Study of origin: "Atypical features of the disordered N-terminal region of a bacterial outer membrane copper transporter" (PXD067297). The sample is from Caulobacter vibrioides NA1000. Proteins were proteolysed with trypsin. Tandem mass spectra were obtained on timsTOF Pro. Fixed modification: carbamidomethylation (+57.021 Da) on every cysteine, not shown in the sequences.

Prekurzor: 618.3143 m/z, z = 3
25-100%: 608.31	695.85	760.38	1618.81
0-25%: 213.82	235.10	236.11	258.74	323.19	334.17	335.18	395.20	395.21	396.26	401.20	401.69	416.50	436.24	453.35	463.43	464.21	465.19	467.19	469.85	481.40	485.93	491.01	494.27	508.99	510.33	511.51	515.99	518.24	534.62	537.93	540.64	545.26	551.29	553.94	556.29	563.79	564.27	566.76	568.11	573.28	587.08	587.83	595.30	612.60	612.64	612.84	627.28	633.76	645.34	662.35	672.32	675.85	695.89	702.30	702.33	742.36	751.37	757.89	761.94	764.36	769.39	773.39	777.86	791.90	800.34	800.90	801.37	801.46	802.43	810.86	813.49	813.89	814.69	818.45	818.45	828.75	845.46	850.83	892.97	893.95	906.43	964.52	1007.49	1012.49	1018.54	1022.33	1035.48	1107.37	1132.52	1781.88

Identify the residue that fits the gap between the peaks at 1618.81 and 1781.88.
Gap 163.07: tyrosine (Y), residue mass 163.06.

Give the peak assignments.
334.17 b_3 | 395.21 y_3 | 494.27 y_4 | 518.24 b_9++ | 564.27 b_5 | 566.76 b_10++ | 608.31 y_5 | 612.64 precursor-NH3+++ | 645.34 y_11++ | 695.85 y_12++ | 751.37 y_13-H2O++ | 760.38 y_13++ | 800.90 y_14-H2O++ | 818.45 y_7 | 906.43 b_8 | 1018.54 y_9 | 1035.48 b_9 | 1132.52 b_10 | 1618.81 y_14 | 1781.88 y_15

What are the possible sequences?
AYVETDRAEPINVYGR
Probability: 0.99
Lower-ranked matches: none in contention

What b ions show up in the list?
b3, b5, b8, b9 and b10.

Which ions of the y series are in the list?
y3, y4, y5, y7, y9, y11, y12, y13, y14 and y15.